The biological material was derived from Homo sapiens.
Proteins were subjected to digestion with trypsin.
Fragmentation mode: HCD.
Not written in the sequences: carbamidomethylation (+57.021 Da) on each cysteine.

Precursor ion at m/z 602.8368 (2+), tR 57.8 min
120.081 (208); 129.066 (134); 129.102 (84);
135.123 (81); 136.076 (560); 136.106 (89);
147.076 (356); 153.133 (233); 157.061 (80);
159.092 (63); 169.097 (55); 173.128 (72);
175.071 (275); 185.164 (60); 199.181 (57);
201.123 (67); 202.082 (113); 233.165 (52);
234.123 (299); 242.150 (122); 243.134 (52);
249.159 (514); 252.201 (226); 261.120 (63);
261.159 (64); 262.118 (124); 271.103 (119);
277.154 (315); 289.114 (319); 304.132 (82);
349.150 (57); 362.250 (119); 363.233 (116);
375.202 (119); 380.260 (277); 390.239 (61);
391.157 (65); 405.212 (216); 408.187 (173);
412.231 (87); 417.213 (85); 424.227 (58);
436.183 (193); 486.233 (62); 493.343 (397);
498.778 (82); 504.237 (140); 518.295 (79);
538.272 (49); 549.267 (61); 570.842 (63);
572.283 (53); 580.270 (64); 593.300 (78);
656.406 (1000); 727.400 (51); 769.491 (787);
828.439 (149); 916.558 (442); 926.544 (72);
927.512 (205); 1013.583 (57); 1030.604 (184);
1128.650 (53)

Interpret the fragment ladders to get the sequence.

Converting the precursor at m/z 602.8368 (2+) to neutral mass gives 1203.659 Da.

y ions read from the C-terminal end; the starting point is water plus a proton (19.018):
y1 153.133: +134.115 = K(+6.02)
y2 252.201: +99.068 = V
y3 380.260: +128.059 = Q
y4 493.343: +113.083 = L/I
y5 656.406: +163.063 = Y
y6 769.491: +113.085 = L/I
y7 916.558: +147.067 = F
y8 1030.604: +114.046 = N
Delta (MH+ - last y): 174.06 = perhaps S + S

Take a proton (1.007) as the start and read the b series from the N-terminus:
b2 175.071: +174.064 = perhaps S + S
b3 289.114: +114.043 = N
b4 436.183: +147.069 = F
b5 549.267: +113.084 = L/I

Combined: (174.064 Da)NFLYLQVK(+6.02). These steps give only the mass of each gap. I and L are not distinguished.

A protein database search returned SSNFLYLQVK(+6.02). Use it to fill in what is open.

SS accounts for the 174.064 gap (calc. 174.064).
Whole peptide: calculated 1203.660 Da, measured 1203.659.

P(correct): 99%
Marked peaks:
y1 153.133
y2 252.201
y3 380.260
y4 493.343
y5 656.406
y6 769.491
y7 916.558
y8 1030.604
b2 175.071
b3 289.114
b4 436.183
b5 549.267
y1-H2O 135.123
y1-NH3 136.106
y3-H2O 362.250
y3-NH3 363.233
y8-NH3 1013.583
b2-H2O 157.061
b3-H2O 271.103
a2 147.076
a3 261.120
a4 408.187
internal-SN 202.082
internal-FL-CO 233.165
internal-NF-CO 234.123
internal-LQ 242.150
internal-LY-CO 249.159
internal-FL 261.159
internal-NF 262.118
internal-LY 277.154
internal-SNF 349.150
internal-NFL 375.202
internal-LYL 390.239
internal-YLQ 405.212
internal-FLY 424.227
internal-LYLQ 518.295
internal-NFLY 538.272
immonium F 120.081
immonium Y 136.076